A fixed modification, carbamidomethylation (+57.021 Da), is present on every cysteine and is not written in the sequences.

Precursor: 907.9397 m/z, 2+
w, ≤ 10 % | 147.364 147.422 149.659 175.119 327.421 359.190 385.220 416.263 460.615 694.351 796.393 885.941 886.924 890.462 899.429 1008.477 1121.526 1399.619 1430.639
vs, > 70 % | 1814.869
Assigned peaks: 175.119 -> y1 +R, 416.263 -> y3 +QL, 694.351 -> y5 +YD, 385.220 -> b3 +RLD, 1121.526 -> b9, 1399.619 -> b11 +YD, 899.429 -> prec-NH3++, 1814.869 -> prec
Assignment: RLDFFETPDYDQLR (0.90)
Modifications: none
Chemical formula: C82H119N21O26
Calculated mass: 1813.8635 Da
Precursor error: +0.7 ppm

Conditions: The study covers Spodoptera frugiperda and Trichoplusia ni. Sample conditions: strain: High Five; material: cells; extract: tryptic peptides, high pH reversed-phase prefractionated; method: MaxQuant Andromeda peak list, HCD FTMS. The digestion used trypsin. Fragments with a clear isotope pattern were recalculated as singly charged ions.